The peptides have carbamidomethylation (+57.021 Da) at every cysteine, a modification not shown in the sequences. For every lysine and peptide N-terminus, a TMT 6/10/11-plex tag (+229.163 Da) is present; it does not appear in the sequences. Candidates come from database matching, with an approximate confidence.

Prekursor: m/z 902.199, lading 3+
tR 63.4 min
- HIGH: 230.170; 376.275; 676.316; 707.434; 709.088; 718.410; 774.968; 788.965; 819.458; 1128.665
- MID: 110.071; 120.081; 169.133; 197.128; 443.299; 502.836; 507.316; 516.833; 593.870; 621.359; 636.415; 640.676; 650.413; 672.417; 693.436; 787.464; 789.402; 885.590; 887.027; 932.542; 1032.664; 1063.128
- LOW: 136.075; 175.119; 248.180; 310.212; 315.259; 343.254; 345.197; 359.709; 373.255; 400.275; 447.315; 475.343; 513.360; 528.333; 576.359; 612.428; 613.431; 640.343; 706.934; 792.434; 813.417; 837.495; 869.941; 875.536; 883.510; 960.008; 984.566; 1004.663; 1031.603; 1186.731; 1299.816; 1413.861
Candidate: GIQKFPGINYPVLTPNMK (0.99)
Formula: C118[13C]12H209N26[15N]3O30S; Calculated monoisotopic mass: 2703.5754 Da; Intensity explained: 63%; Bond coverage: 15 of 17; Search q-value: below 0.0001; Precursor neutral mass: 2703.575 Da
Marked peaks:
- 376.28: y1+
- 507.32: y2+
- 621.36: y3+
- 718.41: y4+
- 359.71: y4++
- 819.46: y5+
- 932.54: y6+
- 1031.60: y7+
- 1128.67: y8+
- 400.28: b2+
- 528.33: b3+
- 885.59: b4+
- 443.30: b4++
- 1032.66: b5+
- 516.83: b5++
- 1186.73: b7+
- 593.87: b7++
- 1299.82: b8+
- 650.41: b8++
- 1413.86: b9+
- 707.43: b9++
- 788.97: b10++
- 837.50: b11++
- 887.03: b12++
- 1004.66: a5+
- 169.13: int(PV-CO)
- 197.13: int(PV)
- 310.21: int(PVL)
- 120.08: imm F
- 136.08: imm Y
- 230.17: intact tag

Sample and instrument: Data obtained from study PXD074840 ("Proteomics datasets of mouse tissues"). Biological source: Mus musculus. Recorded for this sample: strain: C57BL/6N; sex: male and female mixed in TMT set. Digestion: trypsin. Measured on Orbitrap Exploris 240 (HCD).